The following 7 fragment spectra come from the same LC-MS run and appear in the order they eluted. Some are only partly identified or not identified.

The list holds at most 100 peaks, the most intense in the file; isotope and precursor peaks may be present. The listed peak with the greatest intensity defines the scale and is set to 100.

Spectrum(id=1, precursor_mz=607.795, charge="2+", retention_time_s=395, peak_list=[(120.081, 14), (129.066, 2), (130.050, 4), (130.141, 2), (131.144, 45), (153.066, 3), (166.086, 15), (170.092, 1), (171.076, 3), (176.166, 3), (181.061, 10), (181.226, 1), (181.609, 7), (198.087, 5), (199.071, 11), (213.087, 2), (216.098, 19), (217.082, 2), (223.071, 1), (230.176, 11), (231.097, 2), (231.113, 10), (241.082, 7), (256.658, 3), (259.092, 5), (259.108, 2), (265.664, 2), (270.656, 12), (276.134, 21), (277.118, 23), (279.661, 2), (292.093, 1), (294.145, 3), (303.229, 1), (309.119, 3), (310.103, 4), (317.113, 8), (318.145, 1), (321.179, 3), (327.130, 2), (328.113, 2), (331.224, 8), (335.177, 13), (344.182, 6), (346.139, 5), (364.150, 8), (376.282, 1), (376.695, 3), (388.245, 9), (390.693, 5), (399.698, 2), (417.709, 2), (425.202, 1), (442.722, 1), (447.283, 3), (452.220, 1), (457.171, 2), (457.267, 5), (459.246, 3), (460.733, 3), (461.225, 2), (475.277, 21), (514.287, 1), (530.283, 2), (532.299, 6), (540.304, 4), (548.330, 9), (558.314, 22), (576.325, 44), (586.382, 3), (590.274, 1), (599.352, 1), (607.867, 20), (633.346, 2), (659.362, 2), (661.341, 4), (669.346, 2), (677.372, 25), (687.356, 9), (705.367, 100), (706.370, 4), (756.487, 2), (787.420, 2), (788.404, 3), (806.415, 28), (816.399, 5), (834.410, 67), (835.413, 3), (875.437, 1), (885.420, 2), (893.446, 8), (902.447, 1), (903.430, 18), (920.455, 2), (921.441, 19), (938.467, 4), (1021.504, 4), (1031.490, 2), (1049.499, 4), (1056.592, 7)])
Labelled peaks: y1 at 166.086; y2 at 294.145; b1 at 331.224; b2 at 388.245; b3 at 475.277; b4 at 576.325; b5 at 705.367; b6 at 834.410; b7 at 921.441; b8 at 1049.499; y2-H2O at 276.134; y2-NH3 at 277.118; y3-NH3 at 364.150; b3-H2O at 457.267; b4-H2O at 558.314; b5-H2O at 687.356; b6-H2O at 816.399; b7-H2O at 903.430; b8-H2O at 1031.490; a1 at 303.229; a3 at 447.283; a4 at 548.330; a5 at 677.372; a6 at 806.415; a7 at 893.446; a8 at 1021.504; internal-SQ-H2O at 198.087; internal-ES-H2O at 199.071; internal-TE-H2O at 213.087; internal-SQ at 216.098; internal-ES at 217.082; internal-TE at 231.097; internal-EE-H2O at 241.082; internal-EE at 259.092; immonium F at 120.081; reporter at 130.141; reporter at 131.144; b5 isotope at 706.370; b6 isotope at 835.413
Putative peptide: [TMT6plex]-TGSTEESQF
Chance of being right: 0.99
PTMs: a TMT 6/10/11-plex tag on the N-terminus
Calculated mass: 1213.5666 Da
Neutral mass: 1213.575 Da

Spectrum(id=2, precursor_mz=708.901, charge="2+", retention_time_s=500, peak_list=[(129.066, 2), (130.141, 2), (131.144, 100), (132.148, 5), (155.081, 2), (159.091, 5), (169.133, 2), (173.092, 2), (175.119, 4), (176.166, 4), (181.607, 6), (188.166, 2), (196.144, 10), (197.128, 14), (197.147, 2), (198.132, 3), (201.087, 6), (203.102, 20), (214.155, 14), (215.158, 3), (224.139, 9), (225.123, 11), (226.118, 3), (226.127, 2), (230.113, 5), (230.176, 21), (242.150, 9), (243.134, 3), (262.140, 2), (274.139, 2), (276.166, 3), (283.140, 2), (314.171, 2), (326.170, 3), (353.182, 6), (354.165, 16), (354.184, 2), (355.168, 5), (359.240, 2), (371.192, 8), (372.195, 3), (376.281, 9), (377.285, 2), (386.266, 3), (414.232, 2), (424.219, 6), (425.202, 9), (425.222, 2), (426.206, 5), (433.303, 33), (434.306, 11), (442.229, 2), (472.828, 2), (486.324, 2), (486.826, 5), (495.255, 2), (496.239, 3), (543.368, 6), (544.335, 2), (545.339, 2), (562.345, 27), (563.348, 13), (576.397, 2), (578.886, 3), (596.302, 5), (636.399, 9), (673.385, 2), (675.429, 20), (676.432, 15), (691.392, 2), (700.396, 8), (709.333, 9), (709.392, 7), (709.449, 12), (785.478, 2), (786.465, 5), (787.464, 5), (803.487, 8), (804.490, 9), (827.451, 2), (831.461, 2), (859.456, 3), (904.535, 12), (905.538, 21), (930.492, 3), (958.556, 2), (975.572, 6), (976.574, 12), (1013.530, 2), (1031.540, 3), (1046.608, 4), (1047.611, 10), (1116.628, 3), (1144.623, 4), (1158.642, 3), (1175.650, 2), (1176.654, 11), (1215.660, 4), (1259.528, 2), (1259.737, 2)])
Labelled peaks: y1 at 376.281; y2 at 433.303; y3 at 562.345; y4 at 675.429; y5 at 803.487; y6 at 904.535; y7 at 975.572; y8 at 1046.608; y9 at 1175.650; b2 at 242.150; b3 at 371.192; b4 at 442.229; y3-H2O at 544.335; y5-H2O at 785.478; y5-NH3 at 786.465; y7-NH3 at 958.556; y9-NH3 at 1158.642; b2-H2O at 224.139; b2-NH3 at 225.123; b3-H2O at 353.182; b3-NH3 at 354.165; b4-H2O at 424.219; b4-NH3 at 425.202; b5-H2O at 495.255; b5-NH3 at 496.239; b6-H2O at 596.302; a2 at 214.155; precursor-NH3++ at 700.396; internal-AT-H2O at 155.081; internal-AT at 173.092; internal-EA at 201.087; internal-TQ at 230.113; internal-LE at 243.134; internal-LEA at 314.171; reporter at 130.141; reporter at 131.144; reporter isotope at 132.148; a2 isotope at 215.158; b2-NH3 isotope at 226.127; b3-H2O isotope at 354.184; b3-NH3 isotope at 355.168; b3 isotope at 372.195; y1 isotope at 377.285; b4-H2O isotope at 425.222; b4-NH3 isotope at 426.206; y2 isotope at 434.306; y3 isotope at 563.348; y4 isotope at 676.432; y5-NH3 isotope at 787.464
Putative peptide: QLEAATQLEGK[TMT6plex]
Chance of being right: 0.99
PTMs: a TMT 6/10/11-plex tag on K11
Calculated mass: 1415.7823 Da
Neutral mass: 1415.787 Da

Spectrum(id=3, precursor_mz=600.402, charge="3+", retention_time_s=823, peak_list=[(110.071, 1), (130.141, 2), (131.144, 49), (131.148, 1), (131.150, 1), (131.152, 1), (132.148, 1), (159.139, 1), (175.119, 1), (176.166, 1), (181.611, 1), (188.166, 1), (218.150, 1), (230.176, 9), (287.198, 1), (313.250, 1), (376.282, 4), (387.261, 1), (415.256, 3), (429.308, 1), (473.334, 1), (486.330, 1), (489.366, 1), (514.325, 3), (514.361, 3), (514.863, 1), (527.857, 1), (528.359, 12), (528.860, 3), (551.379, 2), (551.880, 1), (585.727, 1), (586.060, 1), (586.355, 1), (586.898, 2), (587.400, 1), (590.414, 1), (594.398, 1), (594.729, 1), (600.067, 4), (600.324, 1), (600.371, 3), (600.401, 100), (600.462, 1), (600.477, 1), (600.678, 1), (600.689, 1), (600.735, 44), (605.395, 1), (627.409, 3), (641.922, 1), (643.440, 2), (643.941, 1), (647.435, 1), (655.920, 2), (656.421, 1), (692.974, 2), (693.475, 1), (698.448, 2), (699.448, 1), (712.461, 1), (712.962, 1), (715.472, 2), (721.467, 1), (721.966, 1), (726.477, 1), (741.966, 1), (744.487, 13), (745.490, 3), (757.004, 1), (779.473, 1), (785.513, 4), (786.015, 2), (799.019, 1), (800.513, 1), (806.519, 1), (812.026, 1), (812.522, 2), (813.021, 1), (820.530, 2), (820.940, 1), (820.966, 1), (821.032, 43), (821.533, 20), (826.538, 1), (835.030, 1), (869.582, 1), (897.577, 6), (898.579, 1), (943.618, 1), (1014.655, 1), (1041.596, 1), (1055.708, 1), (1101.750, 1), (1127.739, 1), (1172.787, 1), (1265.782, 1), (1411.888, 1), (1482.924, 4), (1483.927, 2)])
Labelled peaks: y1 at 376.282; y2 at 489.366; y3 at 590.414; y4 at 647.435; y5 at 744.487; y6 at 1101.750; y6++ at 551.379; y7 at 1172.787; y7++ at 586.898; y8++ at 643.440; y9++ at 692.974; y10++ at 757.004; b2 at 415.256; b3 at 514.325; b4 at 627.409; b5 at 698.448; b6 at 1055.708; b6++ at 528.359; b8++ at 605.395; b9++ at 655.920; b10++ at 712.461; y3-NH3++ at 287.198; y5-H2O at 726.477; a2 at 387.261; a3 at 486.330; precursor-H2O+++ at 594.398; precursor+++ at 600.401; reporter at 130.141; reporter at 131.144; reporter at 131.148; reporter at 131.150; reporter at 131.152; b6++ isotope at 528.860; y6++ isotope at 551.880; y7++ isotope at 587.400; precursor-H2O+++ isotope at 594.729; y8++ isotope at 643.941; b9++ isotope at 656.421; y9++ isotope at 693.475; b5 isotope at 699.448; b10++ isotope at 712.962; y5 isotope at 745.490
Putative peptide: [TMT6plex]-GQVLAK[TMT6plex]PGTIK[TMT6plex]
Chance of being right: 0.99
PTMs: a TMT 6/10/11-plex tag on the N-terminus, a TMT 6/10/11-plex tag on K6 and a TMT 6/10/11-plex tag on K11
Calculated mass: 1798.1649 Da
Neutral mass: 1798.184 Da

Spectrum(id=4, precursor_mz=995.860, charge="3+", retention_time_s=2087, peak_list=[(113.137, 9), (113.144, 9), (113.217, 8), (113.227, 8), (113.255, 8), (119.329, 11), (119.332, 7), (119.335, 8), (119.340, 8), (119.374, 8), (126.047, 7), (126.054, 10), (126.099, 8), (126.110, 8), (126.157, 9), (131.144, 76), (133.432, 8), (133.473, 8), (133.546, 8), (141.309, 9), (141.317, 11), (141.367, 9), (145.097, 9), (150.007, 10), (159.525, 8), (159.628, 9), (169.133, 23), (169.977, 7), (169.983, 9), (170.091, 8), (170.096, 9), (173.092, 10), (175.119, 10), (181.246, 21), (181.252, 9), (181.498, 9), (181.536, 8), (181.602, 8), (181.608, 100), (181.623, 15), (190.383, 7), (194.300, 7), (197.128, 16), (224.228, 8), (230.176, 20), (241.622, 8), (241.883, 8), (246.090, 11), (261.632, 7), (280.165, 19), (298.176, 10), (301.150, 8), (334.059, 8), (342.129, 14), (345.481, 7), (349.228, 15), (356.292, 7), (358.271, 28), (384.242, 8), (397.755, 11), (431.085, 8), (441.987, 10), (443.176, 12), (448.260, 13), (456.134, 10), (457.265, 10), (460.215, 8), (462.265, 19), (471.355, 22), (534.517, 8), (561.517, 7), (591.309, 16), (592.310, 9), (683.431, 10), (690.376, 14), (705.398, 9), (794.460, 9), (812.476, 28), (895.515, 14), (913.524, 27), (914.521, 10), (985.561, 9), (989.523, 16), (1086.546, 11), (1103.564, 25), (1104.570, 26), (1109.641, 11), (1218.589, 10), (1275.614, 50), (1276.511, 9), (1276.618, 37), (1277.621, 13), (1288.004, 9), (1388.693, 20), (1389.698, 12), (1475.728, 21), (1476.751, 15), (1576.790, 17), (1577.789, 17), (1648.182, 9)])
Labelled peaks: y1 at 175.119; y4 at 462.265; y5 at 591.309; y6 at 690.376; y9 at 989.523; y10 at 1103.564; y11 at 1218.589; y12 at 1275.614; y13 at 1388.693; y14 at 1475.728; y15 at 1576.790; b2 at 471.355; b4++ at 349.228; b5 at 812.476; b6 at 913.524; b6++ at 457.265; b8 at 1109.641; b11++ at 705.398; y10-NH3 at 1086.546; b5-H2O at 794.460; b6-H2O at 895.515; b6-H2O++ at 448.260; internal-TPV-H2O at 280.165; internal-TPV at 298.176; internal-TAQ at 301.150; internal-PED at 342.129; internal-PEDT at 443.176; reporter at 131.144; y5 isotope at 592.310; b6 isotope at 914.521; y10 isotope at 1104.570; y12 isotope at 1276.618; y12 2nd isotope at 1277.621; y13 isotope at 1389.698; y15 isotope at 1577.789
Putative peptide: K[TMT6plex]LPEDTPVTAQTSIGDNGEIVESTVR
Chance of being right: 0.90
Next best: [TMT6plex]-KLPEDTPVTAQTSIGDNGEIVESTVR (prob. 0.05)
Positional isomers that this scan does not fully resolve.
PTMs: a TMT 6/10/11-plex tag on K1
Calculated mass: 2984.5505 Da
Neutral mass: 2984.558 Da

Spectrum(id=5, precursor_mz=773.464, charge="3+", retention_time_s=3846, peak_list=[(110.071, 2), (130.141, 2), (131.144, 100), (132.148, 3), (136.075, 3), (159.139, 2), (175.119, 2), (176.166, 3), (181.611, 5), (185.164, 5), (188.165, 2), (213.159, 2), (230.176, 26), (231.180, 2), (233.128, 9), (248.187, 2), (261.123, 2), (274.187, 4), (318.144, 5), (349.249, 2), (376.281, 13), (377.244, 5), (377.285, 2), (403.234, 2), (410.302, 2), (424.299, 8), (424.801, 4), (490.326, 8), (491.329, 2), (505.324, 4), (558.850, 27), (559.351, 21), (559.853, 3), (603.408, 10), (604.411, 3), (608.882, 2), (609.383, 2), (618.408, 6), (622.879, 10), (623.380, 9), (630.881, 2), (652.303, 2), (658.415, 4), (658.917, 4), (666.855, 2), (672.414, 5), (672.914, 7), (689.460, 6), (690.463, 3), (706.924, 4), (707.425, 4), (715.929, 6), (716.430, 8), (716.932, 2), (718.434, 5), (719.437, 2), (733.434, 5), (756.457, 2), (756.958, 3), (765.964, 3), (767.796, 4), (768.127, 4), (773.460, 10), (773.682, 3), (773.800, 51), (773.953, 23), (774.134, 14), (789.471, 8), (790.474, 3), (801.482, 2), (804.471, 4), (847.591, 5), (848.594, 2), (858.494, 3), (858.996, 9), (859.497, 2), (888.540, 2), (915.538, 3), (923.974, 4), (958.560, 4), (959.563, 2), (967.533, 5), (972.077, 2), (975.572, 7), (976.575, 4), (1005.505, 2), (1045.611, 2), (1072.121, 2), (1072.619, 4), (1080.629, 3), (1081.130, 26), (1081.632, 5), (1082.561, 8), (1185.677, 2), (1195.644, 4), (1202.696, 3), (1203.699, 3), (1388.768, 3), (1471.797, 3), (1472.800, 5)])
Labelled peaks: y1 at 376.281; y3 at 603.408; y4 at 718.434; y5 at 789.471; y6 at 888.540; y7 at 975.572; y9 at 1202.696; y12 at 1471.797; b1 at 377.244; b2 at 490.326; b3 at 847.591; b3++ at 424.299; b6++ at 558.850; b7++ at 622.879; b8++ at 672.414; b9++ at 715.929; b12++ at 858.494; y7-NH3 at 958.560; y9-NH3 at 1185.677; b9-H2O++ at 706.924; b9-NH3++ at 707.425; b10-H2O++ at 756.457; b10-NH3++ at 756.958; a1 at 349.249; precursor-NH3+++ at 767.796; reporter at 130.141; reporter at 131.144; reporter isotope at 132.148; y1 isotope at 377.285; b3++ isotope at 424.801; b2 isotope at 491.329; b6++ isotope at 559.351; b6++ 2nd isotope at 559.853; y3 isotope at 604.411; b7++ isotope at 623.380; b8++ isotope at 672.914; b9++ isotope at 716.430; b9++ 2nd isotope at 716.932; y4 isotope at 719.437; precursor-NH3+++ isotope at 768.127; y5 isotope at 790.474; b3 isotope at 848.594; y7-NH3 isotope at 959.563; y7 isotope at 976.575; y9 isotope at 1203.699; y12 isotope at 1472.800
Putative peptide: [TMT6plex]-FLK[TMT6plex]PGDQVSVADLNK[TMT6plex]
Chance of being right: 0.99
PTMs: a TMT 6/10/11-plex tag on the N-terminus, a TMT 6/10/11-plex tag on K3 and a TMT 6/10/11-plex tag on K15
Calculated mass: 2317.3614 Da
Neutral mass: 2317.370 Da

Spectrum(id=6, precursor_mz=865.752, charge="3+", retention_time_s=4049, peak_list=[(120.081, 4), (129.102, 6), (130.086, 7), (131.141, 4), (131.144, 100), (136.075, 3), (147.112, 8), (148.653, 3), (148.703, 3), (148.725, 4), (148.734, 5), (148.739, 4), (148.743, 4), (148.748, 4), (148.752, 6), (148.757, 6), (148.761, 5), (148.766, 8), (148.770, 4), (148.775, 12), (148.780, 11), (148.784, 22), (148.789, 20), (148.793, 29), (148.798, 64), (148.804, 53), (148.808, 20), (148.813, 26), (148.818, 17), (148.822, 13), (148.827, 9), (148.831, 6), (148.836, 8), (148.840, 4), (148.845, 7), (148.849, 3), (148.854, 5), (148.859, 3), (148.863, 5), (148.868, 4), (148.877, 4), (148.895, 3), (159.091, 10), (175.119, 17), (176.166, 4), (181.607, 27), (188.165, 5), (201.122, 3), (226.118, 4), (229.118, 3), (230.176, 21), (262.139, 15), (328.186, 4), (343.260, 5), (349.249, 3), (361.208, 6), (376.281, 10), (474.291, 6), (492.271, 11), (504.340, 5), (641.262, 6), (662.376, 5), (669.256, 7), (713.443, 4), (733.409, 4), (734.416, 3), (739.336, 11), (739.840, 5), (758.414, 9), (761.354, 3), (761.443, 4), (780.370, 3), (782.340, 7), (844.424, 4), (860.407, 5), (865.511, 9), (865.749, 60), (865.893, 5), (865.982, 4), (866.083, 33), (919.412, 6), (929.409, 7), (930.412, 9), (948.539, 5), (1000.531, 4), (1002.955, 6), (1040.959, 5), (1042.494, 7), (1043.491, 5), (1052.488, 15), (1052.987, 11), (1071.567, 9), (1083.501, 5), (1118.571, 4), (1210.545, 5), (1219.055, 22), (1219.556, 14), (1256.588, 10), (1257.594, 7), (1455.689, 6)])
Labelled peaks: y1 at 175.119; y6 at 758.414; y12 at 1455.689; y18++ at 1002.955; y19++ at 1052.488; b2 at 492.271; b4 at 662.376; b5 at 761.443; a1 at 349.249; precursor+++ at 865.749; immonium F at 120.081; immonium Y at 136.075; reporter at 131.141; reporter at 131.144; precursor+++ isotope at 866.083; y19++ isotope at 1052.987
Putative peptide: [TMT6plex]-FDVAVGANDAYGQYDENLVQR and a sodium ion in place of a proton (+21.982 Da), position not fixed by the fragments
Chance of being right: 0.40
Neutral mass: 2594.234 Da

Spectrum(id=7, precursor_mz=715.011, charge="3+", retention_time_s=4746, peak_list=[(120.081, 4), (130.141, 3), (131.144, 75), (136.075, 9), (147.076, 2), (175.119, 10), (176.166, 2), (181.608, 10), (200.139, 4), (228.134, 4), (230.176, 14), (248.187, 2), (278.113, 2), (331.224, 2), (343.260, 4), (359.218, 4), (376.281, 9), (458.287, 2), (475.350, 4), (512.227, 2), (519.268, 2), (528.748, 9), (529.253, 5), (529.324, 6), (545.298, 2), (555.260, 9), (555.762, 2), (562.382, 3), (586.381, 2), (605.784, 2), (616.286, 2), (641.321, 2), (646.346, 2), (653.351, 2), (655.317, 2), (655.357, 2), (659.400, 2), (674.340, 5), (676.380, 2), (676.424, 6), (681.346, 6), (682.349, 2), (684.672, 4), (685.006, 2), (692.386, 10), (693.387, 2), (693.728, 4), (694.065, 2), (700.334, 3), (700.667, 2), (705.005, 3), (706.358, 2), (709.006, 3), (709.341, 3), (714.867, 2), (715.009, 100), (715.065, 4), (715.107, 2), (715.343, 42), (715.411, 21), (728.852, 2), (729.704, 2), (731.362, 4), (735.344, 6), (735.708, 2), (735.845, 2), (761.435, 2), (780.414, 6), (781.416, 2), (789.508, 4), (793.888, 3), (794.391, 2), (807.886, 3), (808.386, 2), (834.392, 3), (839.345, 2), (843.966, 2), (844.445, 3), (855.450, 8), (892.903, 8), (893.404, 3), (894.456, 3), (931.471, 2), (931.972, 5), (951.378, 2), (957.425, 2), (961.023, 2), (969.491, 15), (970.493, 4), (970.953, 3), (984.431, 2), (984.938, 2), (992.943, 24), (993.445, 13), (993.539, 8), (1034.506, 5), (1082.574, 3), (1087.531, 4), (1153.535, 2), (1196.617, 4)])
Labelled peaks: y1 at 175.119; y5 at 616.286; y7 at 834.392; y9 at 1034.506; y13++ at 735.344; y15++ at 892.903; b2 at 545.298; b3 at 674.340; b4 at 731.362; b5 at 844.445; y4-NH3 at 512.227; a3 at 646.346; precursor-H2O+++ at 709.006; precursor+++ at 715.009; immonium F at 120.081; reporter at 130.141; reporter at 131.144; precursor-H2O+++ isotope at 709.341; precursor+++ isotope at 715.343; y13++ isotope at 735.845; y15++ isotope at 893.404
Putative peptide: [TMT6plex]-EWEGLQDTVFASPPC[Carbamidomethyl]R + a sodium ion in place of a proton (+21.982 Da) (site open)
Chance of being right: 0.90
Neutral mass: 2142.011 Da

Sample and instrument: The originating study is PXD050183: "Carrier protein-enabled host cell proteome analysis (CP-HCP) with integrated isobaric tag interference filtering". Organism(s): Escherichia coli. DH5-alpha E. coli grown in LB, lysed, trypsin-digested, TMT-labelled and multiplexed with varying carrier proteome and BSA; analysed on Orbitrap Fusion by data-dependent MS2 or SPS-MS3 with real-time search. Proteins were digested with trypsin. Which instrument and fragmentation? Orbitrap Fusion and HCD.